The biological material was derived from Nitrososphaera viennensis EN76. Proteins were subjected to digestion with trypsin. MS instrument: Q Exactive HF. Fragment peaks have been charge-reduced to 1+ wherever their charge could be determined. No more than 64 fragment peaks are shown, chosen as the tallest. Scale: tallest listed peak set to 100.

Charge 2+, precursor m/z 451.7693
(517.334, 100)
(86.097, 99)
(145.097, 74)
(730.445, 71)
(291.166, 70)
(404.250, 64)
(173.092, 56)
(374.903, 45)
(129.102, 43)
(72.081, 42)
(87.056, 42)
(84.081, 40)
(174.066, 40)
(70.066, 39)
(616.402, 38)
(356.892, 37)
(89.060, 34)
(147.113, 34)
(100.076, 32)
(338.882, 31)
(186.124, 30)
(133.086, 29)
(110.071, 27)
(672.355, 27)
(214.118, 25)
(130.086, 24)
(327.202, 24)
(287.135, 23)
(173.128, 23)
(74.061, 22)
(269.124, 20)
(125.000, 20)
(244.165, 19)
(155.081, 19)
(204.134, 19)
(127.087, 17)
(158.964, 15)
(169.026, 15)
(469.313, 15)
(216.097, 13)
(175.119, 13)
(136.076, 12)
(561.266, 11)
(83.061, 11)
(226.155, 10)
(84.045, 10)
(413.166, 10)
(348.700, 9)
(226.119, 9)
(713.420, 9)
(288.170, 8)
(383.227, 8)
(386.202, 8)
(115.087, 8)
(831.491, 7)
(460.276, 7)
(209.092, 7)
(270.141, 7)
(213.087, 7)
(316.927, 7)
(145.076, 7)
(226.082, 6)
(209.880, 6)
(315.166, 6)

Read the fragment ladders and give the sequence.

The precursor appears at m/z 451.7693 with charge 2+; its neutral mass is 901.524 Da.

y series, read from the C-terminus, beginning at water plus a proton (19.018):
y1 147.113: +128.095 = K
y2 204.134: +57.021 = G
y3 291.166: +87.032 = S
y4 404.250: +113.084 = L/I
y5 517.334: +113.084 = L/I
y6 616.402: +99.068 = V
y7 730.445: +114.043 = N
y8 831.491: +101.046 = T
Step from the last y ion to MH+: 71.04 = A

b series, read from the N-terminus, beginning at a proton (1.007):
b2 173.092: +172.085 = possibly A + T (order not shown)
b3 287.135: +114.043 = N
b4 386.202: +99.067 = V

Match: ATNVLLSGK, calculated mass 901.523 Da. The masses do not tell L from I, so that choice is not read from the ladders.

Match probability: 0.99
What each peak is: 72.081 = imm V, 74.061 = imm T, 84.081 = imm K-NH3, 86.097 = imm L/I, 87.056 = imm N, 129.102 = y1-H2O, 130.086 = y1-NH3, 145.097 = a2, 147.113 = y1, 155.081 = b2-H2O, 173.092 = b2, 186.124 = y2-H2O, 204.134 = y2, 214.118 = int NV, 216.097 = int TN, 269.124 = b3-H2O, 287.135 = b3, 291.166 = y3, 315.166 = int TNV, 327.202 = int NVL, 386.202 = b4, 404.250 = y4, 517.334 = y5, 616.402 = y6, 713.420 = y7-NH3, 730.445 = y7, 831.491 = y8